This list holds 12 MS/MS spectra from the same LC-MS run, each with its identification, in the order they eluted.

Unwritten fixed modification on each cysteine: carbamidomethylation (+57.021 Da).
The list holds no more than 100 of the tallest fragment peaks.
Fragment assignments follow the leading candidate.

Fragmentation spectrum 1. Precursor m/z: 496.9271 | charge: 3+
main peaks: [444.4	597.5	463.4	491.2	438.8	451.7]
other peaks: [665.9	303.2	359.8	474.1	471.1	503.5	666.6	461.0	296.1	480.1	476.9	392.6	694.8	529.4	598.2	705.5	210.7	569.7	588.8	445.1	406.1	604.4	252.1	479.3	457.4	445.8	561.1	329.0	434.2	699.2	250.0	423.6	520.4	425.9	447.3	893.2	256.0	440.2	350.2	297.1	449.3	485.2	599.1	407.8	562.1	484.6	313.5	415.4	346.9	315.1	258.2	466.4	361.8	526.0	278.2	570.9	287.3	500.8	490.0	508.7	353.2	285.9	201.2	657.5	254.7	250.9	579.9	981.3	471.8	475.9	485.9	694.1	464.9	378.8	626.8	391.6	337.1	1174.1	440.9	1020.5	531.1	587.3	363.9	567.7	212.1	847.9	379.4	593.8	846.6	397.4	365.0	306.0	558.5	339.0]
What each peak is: 296.1 b3, 303.2 y2, 392.6 b7++ or y10-H2O+++, 444.4 y11+++, 463.4 y12+++, 503.5 y4, 529.4 b10++, 597.5 y10++, 604.4 y5, 665.9 y11++, 705.5 y6
Call: TGHGRFQTTAEKR (firm, 99%)
Calculated mass: 1487.7593 Da
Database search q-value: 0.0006

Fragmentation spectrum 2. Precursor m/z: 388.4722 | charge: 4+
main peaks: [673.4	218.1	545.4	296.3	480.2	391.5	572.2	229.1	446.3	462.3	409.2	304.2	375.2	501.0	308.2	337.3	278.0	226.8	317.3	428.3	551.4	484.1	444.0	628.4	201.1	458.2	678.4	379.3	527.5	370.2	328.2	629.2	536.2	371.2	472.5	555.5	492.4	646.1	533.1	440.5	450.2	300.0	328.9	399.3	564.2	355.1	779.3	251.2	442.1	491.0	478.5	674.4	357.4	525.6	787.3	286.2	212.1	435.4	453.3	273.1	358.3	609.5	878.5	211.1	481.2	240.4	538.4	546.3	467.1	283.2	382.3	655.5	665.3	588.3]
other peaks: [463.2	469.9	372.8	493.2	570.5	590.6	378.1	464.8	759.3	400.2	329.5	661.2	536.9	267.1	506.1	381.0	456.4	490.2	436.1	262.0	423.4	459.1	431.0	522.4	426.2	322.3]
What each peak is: 218.1 y2, 296.3 b3 or y8+++, 317.3 y3, 409.2 b4, 444.0 y8++, 446.3 y4, 480.2 b5, 481.2 b5 isotope, 484.1 y14+++, 501.0 y9++, 545.4 y5, 546.3 y5 isotope, 551.4 b6, 572.2 y11++, 628.4 y12++, 665.3 b7, 673.4 y6, 674.4 y6 isotope, 779.3 b8, 878.5 b9
Call: TGHLAANNVKVEVAK (firm, 99%)
Calculated mass: 1549.8576 Da
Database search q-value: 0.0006

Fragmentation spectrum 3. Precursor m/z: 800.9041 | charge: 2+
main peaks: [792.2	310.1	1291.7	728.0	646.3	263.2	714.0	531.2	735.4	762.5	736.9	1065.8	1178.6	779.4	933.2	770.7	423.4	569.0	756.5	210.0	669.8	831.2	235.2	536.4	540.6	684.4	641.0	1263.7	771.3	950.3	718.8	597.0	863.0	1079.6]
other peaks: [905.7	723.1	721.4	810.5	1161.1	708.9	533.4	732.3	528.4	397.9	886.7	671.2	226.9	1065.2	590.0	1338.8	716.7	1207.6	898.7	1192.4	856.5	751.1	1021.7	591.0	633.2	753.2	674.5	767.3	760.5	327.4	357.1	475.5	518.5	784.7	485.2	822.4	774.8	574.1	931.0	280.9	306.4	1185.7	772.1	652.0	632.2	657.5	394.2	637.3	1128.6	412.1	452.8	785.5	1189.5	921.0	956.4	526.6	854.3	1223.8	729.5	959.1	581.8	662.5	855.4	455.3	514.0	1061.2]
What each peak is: 235.2 a2, 263.2 b2, 310.1 y2, 394.2 b3, 423.4 y3, 536.4 y4, 540.6 y9++, 646.3 b11++, 728.0 b12++, 735.4 y12++, 762.5 y6-NH3, 779.4 y6, 792.2 parent-H2O++, 822.4 b7, 1079.6 y9, 1178.6 b10, 1291.7 b11, 1338.8 y11
Call: MMMQSGRKDILYK (firm, 99%)
Calculated mass: 1599.7935 Da
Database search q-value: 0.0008

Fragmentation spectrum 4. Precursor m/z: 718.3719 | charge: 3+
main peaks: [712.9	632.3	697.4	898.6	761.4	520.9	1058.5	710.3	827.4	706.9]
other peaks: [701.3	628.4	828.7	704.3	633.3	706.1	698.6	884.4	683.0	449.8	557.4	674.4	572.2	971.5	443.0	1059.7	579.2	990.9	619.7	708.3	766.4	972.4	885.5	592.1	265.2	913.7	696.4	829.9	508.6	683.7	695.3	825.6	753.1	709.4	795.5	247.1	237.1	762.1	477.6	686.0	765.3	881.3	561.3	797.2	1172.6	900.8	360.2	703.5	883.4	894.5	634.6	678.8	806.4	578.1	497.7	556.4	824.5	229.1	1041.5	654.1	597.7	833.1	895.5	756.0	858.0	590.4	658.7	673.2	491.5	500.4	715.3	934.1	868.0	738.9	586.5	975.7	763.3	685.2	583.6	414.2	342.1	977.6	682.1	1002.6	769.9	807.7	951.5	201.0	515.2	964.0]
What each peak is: 449.8 y8++, 520.9 b9++, 557.4 y10++, 561.3 y5, 628.4 b6 or b11++, 632.3 y6, 633.3 y6 isotope, 761.4 y7, 765.3 b7, 884.4 a8
Call: GSDLRVHFKNTHEAAMALR (firm, 99%)
Calculated mass: 2152.0960 Da
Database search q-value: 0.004

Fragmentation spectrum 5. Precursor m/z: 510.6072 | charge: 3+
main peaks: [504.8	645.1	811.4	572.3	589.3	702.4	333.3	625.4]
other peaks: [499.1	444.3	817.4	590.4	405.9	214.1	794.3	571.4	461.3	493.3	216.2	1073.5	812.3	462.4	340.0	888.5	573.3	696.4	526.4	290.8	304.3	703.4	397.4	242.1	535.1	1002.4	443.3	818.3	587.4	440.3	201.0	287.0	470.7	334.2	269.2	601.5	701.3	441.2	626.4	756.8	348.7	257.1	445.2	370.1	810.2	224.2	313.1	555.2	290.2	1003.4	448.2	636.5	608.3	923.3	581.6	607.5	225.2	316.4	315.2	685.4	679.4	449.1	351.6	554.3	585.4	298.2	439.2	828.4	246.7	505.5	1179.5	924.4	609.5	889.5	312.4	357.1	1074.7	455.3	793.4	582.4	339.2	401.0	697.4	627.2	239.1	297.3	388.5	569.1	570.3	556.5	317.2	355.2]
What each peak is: 214.1 a2, 224.2 b2-H2O, 242.1 b2, 315.2 y2-H2O, 333.3 y2, 405.9 b8-H2O++, 439.2 b4-H2O, 440.3 b4-NH3, 444.3 y3-NH3, 445.2 y3-NH3 isotope, 461.3 y3, 504.8 parent-H2O+++, 571.4 y4-H2O, 572.3 y4-NH3, 573.3 y4-NH3 isotope, 589.3 y4, 625.4 b6-NH3, 626.4 b6-NH3 isotope, 645.1 y11++, 702.4 y5, 703.4 y5 isotope, 811.4 b8-NH3, 812.3 b8-NH3 isotope, 817.4 y6, 818.3 y6 isotope, 828.4 b8, 888.5 y7, 889.5 y7 isotope, 1073.5 y9, 1074.7 y9 isotope
Call: QLSKANADIQQWK (firm, 99%)
Calculated mass: 1528.7998 Da
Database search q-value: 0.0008

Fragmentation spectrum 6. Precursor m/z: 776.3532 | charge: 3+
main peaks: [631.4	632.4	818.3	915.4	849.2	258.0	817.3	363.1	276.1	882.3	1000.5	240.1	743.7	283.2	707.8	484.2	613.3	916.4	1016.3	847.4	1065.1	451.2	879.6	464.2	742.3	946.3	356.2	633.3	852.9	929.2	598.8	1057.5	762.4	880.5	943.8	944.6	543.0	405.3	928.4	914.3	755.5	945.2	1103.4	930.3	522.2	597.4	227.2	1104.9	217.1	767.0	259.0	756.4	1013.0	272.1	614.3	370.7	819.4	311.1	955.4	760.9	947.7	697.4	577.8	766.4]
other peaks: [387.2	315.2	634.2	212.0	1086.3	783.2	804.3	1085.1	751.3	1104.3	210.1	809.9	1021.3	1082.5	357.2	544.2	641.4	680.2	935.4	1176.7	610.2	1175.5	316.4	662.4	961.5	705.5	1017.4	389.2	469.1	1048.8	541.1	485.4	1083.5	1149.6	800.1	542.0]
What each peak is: 276.1 y2 or b3, 405.3 y3, 464.2 b5, 631.4 y5, 707.8 y14++, 800.1 y17++, 817.3 y7, 849.2 b20++, 914.3 b11, 945.2 y8, 1016.3 y9, 1017.4 y9 isotope, 1082.5 b13, 1103.4 y10, 1104.3 y10 isotope
Call: SSTMGPAPGGAPAAASAQGEPEEKE (firm, 99%)
Calculated mass: 2326.0383 Da
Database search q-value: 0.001

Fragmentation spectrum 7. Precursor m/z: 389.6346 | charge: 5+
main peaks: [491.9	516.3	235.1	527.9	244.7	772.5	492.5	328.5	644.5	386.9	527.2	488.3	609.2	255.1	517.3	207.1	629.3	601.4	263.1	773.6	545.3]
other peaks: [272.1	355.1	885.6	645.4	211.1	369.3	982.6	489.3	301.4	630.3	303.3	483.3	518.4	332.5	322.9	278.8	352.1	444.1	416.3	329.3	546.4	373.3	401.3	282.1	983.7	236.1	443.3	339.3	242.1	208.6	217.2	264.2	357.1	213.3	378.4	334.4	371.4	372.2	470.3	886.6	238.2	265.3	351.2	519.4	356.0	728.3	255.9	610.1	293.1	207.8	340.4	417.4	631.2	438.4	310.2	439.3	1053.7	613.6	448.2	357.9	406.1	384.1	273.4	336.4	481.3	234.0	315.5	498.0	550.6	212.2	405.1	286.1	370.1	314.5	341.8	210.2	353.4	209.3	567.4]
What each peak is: 255.1 b2-NH3, 272.1 b2, 328.5 y8+++, 369.3 b3, 386.9 y6++, 416.3 y3, 488.3 a4, 491.9 y8++, 516.3 b4, 517.3 b4 isotope, 527.2 y9++, 545.3 y4, 546.4 y4 isotope, 601.4 a5, 609.2 y10++, 629.3 b5, 630.3 b5 isotope, 644.5 y5, 645.4 y5 isotope, 728.3 b6, 772.5 y6, 773.6 y6 isotope, 885.6 y7, 886.6 y7 isotope, 982.6 y8, 983.7 y8 isotope, 1053.7 y9
Call: DRPFLVYAPIKVEIKR (firm, 99%)
Calculated mass: 1943.1357 Da
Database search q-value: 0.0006

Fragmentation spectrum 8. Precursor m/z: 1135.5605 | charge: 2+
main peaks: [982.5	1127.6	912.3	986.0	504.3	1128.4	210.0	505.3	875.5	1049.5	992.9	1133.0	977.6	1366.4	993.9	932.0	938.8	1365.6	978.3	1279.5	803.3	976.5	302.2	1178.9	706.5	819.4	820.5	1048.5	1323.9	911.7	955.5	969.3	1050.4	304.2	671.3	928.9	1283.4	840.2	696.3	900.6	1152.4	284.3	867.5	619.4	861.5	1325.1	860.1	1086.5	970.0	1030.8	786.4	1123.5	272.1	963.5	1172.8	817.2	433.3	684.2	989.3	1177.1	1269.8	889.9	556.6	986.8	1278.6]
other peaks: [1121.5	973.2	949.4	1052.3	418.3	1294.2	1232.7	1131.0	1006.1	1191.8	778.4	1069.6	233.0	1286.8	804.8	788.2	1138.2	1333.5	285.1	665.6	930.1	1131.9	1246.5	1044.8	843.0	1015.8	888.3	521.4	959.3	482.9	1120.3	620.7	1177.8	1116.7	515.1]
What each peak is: 284.3 b3-H2O, 302.2 b3, 304.2 y2, 433.3 y3, 504.3 y4, 619.4 y5, 706.5 y6, 819.4 y7, 911.7 y16++, 976.5 b9-NH3, 1048.5 y9, 1323.9 b12, 1325.1 b12 isotope
Call: TSLFTNLESTKTQLSDAEER (firm, 99%)
Calculated mass: 2269.1074 Da
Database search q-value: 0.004

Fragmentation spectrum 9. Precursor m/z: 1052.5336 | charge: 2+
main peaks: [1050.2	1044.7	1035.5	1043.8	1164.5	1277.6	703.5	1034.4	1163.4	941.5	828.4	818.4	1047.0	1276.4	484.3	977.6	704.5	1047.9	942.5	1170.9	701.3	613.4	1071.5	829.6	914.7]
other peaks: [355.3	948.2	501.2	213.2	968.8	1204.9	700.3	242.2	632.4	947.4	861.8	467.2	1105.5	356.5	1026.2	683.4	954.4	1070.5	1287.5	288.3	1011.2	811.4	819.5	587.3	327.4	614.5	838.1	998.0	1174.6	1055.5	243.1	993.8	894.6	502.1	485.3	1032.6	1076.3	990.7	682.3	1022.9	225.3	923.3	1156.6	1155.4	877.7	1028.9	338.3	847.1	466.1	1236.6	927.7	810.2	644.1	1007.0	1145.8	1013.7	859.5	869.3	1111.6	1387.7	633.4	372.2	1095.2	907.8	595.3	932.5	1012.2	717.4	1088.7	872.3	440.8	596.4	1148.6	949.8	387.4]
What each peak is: 225.3 b2-NH3, 242.2 b2, 288.3 y2, 338.3 b3-NH3, 355.3 b3, 387.4 y3, 467.2 b4-NH3, 484.3 b4, 485.3 b4 isotope, 501.2 y4, 502.1 y4 isotope, 595.3 b5-H2O, 613.4 b5, 614.5 b5 isotope, 632.4 y5, 633.4 y5 isotope, 682.3 b6-H2O, 683.4 b6-NH3, 700.3 b6, 703.5 y6, 704.5 y6 isotope, 811.4 b7-NH3, 818.4 y7, 819.5 y7 isotope, 828.4 b7, 829.6 b7 isotope, 941.5 b8, 942.5 b8 isotope, 947.4 y8, 1034.4 y9, 1043.8 parent-H2O++, 1070.5 b9, 1163.4 y10, 1387.7 y12-NH3
Call: KLLEESQLESEDAMNVLR (firm, 99%)
Calculated mass: 2103.0518 Da
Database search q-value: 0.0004

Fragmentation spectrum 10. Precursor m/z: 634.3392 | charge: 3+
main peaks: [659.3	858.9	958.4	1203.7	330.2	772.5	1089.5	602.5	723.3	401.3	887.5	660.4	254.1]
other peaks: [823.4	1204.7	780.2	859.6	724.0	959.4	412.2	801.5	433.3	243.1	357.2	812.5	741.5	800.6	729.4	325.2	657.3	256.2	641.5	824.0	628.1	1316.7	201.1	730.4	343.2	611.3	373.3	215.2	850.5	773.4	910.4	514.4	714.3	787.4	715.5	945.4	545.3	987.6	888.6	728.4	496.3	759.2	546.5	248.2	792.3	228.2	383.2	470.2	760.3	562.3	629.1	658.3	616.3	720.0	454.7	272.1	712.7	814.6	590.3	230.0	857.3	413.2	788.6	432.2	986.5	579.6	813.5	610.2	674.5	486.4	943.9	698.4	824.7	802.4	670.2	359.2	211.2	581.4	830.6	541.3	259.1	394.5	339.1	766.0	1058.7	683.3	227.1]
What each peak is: 228.2 a3, 248.2 y2, 256.2 b3, 325.2 b4-H2O, 330.2 y6++, 343.2 b4, 359.2 y3-NH3, 433.3 y4, 562.3 y5, 602.5 y11++, 659.3 y6, 660.4 y6 isotope, 698.4 b7, 723.3 y13++, 772.5 y7, 773.4 y7 isotope, 780.2 y14++, 812.5 b8, 813.5 b8 isotope, 823.4 y15++, 858.9 y16++, 887.5 y8, 888.6 y8 isotope, 958.4 y9, 959.4 y9 isotope, 1089.5 y10, 1203.7 y11, 1204.7 y11 isotope, 1316.7 y12
Call: ALASIEINMADIPEGKTK (firm, 99%)
Calculated mass: 1899.9976 Da
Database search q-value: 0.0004

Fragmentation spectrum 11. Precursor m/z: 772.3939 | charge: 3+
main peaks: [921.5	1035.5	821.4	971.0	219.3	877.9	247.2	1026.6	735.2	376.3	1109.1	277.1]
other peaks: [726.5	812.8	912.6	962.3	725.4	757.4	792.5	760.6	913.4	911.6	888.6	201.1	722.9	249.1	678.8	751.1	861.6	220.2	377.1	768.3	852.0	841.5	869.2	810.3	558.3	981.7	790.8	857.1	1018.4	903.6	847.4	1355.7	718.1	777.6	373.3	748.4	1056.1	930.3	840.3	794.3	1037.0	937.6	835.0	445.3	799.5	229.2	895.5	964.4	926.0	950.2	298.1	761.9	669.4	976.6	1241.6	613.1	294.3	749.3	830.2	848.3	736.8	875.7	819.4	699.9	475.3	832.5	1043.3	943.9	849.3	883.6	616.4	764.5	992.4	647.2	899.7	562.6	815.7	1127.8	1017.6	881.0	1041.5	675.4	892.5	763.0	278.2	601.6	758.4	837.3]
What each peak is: 219.3 a2, 247.2 b2, 277.1 y2-NH3, 294.3 y2, 376.3 b3, 377.1 b3 isotope, 475.3 b4, 675.4 b6, 725.4 y5, 735.2 y12++, 792.5 y13++, 812.8 y14-NH3++, 821.4 y14++, 847.4 b8, 848.3 b8 isotope, 877.9 y15++, 911.6 y7, 1035.5 y18++, 1241.6 y10, 1355.7 y11
Call: VFEVSLGDLNNSEADFRKFK (firm, 99%)
Calculated mass: 2314.1594 Da
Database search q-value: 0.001

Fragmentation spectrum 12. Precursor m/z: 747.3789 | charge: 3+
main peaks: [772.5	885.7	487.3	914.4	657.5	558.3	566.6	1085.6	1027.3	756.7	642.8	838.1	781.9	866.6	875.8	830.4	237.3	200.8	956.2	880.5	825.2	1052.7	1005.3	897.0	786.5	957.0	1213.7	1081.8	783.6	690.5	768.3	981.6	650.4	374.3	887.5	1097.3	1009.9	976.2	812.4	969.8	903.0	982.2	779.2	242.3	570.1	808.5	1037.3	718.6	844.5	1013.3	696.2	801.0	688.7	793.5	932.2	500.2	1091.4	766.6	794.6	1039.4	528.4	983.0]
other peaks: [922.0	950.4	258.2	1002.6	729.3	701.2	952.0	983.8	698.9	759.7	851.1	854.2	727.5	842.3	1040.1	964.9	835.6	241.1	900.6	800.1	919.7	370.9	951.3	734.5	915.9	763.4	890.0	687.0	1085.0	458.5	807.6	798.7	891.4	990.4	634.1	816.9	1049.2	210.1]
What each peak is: 374.3 y3, 487.3 y4, 558.3 y5, 657.5 y6, 768.3 b7-H2O, 772.5 y7, 786.5 b7, 885.7 y8, 914.4 b8, 1039.4 y19++, 1085.6 y10, 1213.7 y11
Call: YTYATGEQIQEAIDVALQAR (firm, 99%)
Calculated mass: 2239.1121 Da
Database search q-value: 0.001

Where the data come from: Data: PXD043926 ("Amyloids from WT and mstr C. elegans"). The sample originates from Caenorhabditis elegans. Experimental condition: strain: N2; genotype: wild type; material: whole worms; time: young adult; extract: amyloid enrichment (water-recovered, NaCl-precipitated insoluble fraction). The peptides come from proteins digested with trypsin. Run on Orbitrap Fusion Lumos, fragmented with HCD. Low-resolution MS/MS; allow 0.5 m/z on fragment masses.